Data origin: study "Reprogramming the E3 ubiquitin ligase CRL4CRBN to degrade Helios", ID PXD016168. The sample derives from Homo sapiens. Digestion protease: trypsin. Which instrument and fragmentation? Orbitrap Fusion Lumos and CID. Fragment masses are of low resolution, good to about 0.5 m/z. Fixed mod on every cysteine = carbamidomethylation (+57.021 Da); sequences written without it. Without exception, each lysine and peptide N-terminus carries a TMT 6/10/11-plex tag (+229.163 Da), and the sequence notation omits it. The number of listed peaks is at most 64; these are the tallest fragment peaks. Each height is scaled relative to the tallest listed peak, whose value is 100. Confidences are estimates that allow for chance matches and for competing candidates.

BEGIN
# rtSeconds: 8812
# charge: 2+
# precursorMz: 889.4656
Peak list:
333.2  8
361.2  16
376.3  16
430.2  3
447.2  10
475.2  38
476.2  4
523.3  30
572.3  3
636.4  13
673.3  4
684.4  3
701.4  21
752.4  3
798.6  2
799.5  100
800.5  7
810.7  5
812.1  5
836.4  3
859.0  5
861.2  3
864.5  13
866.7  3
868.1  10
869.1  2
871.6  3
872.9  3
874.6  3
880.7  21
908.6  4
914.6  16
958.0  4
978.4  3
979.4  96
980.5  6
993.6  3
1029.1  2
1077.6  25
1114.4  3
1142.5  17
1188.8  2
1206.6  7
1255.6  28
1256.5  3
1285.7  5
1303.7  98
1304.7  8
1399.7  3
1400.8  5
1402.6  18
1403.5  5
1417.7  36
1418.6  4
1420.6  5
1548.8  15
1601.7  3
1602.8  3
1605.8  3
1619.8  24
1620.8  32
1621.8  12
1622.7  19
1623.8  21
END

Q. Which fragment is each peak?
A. y1 376.3, y2 523.3, y3 636.4, y4 799.5, y5 914.6, y6 1077.6, y7 1206.6, y8 1303.7, y9 1417.7, b1 361.2, b2 475.2, b3 572.3, b4 701.4, b5 864.5, b6 979.4, b7 1142.5, b8 1255.6, b9 1402.6, y8-H2O 1285.7, y9-H2O 1399.7, y9-NH3 1400.8, b4-NH3 684.4, a1 333.2, a2 447.2, a4 673.3, a5 836.4, precursor-H2O^2 880.7, b2 13C 476.2, y4 13C 800.5, b6 13C 980.5, b8 13C 1256.5, y8 13C 1304.7, b9 13C 1403.5, y9 13C 1418.6

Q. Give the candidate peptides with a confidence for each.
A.
#1 MNPEYDYLFK	0.99

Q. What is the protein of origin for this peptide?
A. Ras-related protein Rab-1A (RAB1A, P62820), residues 4 to 13 (shared; other genes: 1).

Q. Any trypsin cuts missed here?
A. No, none.

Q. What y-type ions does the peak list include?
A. y1, y2, y3, y4, y5, y6, y7, y8 and y9.